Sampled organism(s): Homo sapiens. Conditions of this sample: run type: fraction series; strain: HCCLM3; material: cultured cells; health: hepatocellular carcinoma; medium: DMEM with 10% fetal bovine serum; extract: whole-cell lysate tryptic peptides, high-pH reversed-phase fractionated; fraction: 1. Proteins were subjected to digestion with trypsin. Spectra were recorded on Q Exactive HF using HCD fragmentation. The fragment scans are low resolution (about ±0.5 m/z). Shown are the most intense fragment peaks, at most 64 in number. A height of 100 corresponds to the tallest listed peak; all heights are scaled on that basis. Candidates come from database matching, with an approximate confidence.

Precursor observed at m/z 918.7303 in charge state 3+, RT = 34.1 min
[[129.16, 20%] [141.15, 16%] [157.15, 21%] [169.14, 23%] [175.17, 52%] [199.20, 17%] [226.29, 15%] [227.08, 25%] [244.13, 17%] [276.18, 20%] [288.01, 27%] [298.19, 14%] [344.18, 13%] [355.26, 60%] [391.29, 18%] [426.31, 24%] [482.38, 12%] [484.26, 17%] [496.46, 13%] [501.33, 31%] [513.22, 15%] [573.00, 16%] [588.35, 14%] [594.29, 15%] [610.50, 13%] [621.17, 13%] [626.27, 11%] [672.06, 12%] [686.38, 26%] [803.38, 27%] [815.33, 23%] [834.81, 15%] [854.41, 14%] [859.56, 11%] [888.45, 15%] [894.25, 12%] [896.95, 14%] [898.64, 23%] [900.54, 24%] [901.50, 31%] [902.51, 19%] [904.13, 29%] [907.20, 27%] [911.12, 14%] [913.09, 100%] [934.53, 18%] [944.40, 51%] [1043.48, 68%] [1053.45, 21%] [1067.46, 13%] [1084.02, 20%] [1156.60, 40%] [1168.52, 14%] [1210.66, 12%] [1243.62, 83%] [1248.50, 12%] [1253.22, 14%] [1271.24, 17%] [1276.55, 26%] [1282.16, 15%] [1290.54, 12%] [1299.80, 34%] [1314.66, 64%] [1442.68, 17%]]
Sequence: RGPNYTSGYGTNSELSNPSETESER, carrying a sodium ion in place of a proton (+21.982 Da) at an undetermined site
Chance of being right: 40%
What each peak is:
mz,ion
175.17,y1
391.29,y3
621.17,y5
934.53,y8
1248.50,y11
1084.02,y20 2+
1271.24,y23 2+
1299.80,y24 2+
588.35,b5
1053.45,b10
911.12,b17 2+
1067.46,b20 2+
157.15,y1-H2O
1156.60,y21-H2O 2+
815.33,b8-H2O
129.16,a1
1290.54,b24 2+ or y24-H2O 2+
913.09,precursor-H2O 3+